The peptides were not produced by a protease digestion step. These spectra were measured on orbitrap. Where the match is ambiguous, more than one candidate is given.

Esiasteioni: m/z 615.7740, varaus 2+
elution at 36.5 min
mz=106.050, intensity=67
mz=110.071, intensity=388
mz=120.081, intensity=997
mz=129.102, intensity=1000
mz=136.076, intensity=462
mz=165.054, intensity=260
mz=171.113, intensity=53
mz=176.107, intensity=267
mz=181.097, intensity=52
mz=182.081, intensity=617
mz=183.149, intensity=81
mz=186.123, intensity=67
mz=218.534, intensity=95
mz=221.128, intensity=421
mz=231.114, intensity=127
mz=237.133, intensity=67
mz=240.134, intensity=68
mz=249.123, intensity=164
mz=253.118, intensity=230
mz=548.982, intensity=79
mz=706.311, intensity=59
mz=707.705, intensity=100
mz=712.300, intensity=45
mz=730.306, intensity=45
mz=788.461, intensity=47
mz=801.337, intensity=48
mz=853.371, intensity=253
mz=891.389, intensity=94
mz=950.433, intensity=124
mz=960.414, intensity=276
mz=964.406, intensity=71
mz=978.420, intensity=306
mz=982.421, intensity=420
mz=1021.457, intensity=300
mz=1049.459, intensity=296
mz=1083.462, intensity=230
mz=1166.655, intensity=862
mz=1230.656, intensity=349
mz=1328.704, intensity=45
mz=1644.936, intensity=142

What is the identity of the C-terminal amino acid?
It is tyrosine (Y).

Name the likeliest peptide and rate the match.
FTEGRDQGSAY (firm)

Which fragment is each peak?
182.081 (y1) | 253.118 (y2) | 853.371 (y8) | 982.421 (y9) | 1083.462 (y10) | 249.123 (b2) | 706.311 (b6) | 891.389 (b8) | 978.420 (b9) | 1049.459 (b10) | 964.406 (y9-H2O) | 231.114 (b2-H2O) | 960.414 (b9-H2O) | 221.128 (a2) | 950.433 (a9) | 1021.457 (a10) | 120.081 (F immonium) | 136.076 (Y immonium)

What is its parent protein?
CD276 antigen (CD276, Q5ZPR3), residues 297 to 307.

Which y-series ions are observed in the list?
y1, y2, y8, y9 and y10.

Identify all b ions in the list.
b2, b6, b8, b9 and b10.